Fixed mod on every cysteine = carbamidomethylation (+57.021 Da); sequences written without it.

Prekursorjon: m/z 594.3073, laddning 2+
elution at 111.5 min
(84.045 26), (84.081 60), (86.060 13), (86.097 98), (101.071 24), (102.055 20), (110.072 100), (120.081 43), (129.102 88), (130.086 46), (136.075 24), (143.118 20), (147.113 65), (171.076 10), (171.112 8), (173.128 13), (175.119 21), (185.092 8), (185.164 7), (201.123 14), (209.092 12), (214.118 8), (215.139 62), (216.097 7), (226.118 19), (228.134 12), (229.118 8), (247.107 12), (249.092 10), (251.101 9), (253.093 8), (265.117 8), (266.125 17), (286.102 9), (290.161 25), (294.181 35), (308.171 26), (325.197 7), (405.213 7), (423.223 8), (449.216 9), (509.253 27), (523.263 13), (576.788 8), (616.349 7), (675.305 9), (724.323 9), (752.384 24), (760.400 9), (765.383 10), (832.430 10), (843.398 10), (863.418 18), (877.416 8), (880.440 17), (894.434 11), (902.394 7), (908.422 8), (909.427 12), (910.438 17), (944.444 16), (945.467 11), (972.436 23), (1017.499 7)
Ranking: {"GLHQSIEEFK": "99%"}
PTMs: none; Chemical formula: C53H82N14O17; Monoisotopic mass: 1186.5982 Da; Intensity explained: 67%; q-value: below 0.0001; Order not fixed by the main ion series: G1-L2, I6-E7
Fragment ions:
- imm(H), 110.072
- imm(L/I), 86.097
- y1-H2O, 129.102
- y1, 147.113
- imm(K-NH3), 84.081
- y1-NH3, 130.086
- imm(F), 120.081
- y2, 294.181
- y8++, 509.253
- b3, 308.171
- imm(E-H2O), 84.045
- b3-H2O, 290.161
- y6, 752.384
- imm(Q), 101.071
- imm(E), 102.055
- a2, 143.118
- y7-NH3, 863.418
- internal HQ, 266.125
- y7, 880.440
- internal SI, 201.123
- internal SI-CO, 173.128
- b5, 523.263
- b8, 894.434
- b7, 765.383
- b2, 171.112
- y3, 423.223
- y3-H2O, 405.213
- internal QS, 216.097
- y8, 1017.499

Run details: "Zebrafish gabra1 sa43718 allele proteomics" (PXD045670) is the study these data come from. The sample material stems from Danio rerio. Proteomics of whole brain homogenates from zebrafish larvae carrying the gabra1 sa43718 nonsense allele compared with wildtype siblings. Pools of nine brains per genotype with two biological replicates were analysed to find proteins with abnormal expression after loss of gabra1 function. The sample: material: whole brain homogenate. The peptides result from digestion with trypsin. The spectra were recorded on Q Exactive.